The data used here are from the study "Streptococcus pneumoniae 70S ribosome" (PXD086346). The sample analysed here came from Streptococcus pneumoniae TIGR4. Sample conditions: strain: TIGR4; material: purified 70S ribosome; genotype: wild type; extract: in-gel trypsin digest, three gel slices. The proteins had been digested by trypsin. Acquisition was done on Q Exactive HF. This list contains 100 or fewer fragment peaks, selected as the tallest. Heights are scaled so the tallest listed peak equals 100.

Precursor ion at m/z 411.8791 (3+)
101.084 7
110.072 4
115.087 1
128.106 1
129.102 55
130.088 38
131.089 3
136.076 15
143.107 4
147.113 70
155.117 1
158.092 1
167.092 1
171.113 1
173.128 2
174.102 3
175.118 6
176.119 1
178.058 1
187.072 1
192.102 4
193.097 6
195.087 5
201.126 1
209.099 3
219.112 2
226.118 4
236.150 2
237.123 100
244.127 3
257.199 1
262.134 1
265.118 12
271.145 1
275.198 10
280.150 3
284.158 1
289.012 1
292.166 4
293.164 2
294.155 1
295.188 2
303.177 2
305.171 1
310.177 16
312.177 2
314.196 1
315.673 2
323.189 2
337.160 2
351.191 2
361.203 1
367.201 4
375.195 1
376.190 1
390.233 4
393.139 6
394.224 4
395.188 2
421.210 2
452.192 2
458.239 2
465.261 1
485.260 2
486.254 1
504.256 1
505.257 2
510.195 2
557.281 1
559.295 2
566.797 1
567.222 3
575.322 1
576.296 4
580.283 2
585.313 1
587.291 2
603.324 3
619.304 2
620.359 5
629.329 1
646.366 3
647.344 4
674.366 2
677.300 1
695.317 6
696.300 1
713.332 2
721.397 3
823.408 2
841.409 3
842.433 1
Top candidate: TYKGHAADDKK
Probability correct: 99%
Next best: none
Chemical formula: C53H84N16O18 | Calculated mass: 1232.6149 Da | Precursor error: +0.4 ppm | Intensity explained: 67% | Species: Streptococcus pneumoniae | Neutral mass: 1232.615 Da
Identified fragments: imm(H) = 110.072, y1-H2O = 129.102, y1-NH3 = 130.088, imm(Y) = 136.076, y1 = 147.113, internal GH-CO = 167.092, internal AD = 187.072, internal GH = 195.087, a2 = 237.123, y4-H2O²⁺ = 244.127, y2-H2O = 257.199, b2 = 265.118, internal YK = 292.166, b5²⁺ = 294.155, internal GHAA = 337.160, b3-NH3 = 376.190, y3 = 390.233, y8²⁺ = 421.210, y9²⁺ = 485.260, y4 = 505.257, a5 = 559.295, y10²⁺ = 566.797, y5 = 576.296, b5 = 587.291, y6-H2O = 629.329, y6 = 647.344, y8-H2O = 823.408, y8 = 841.409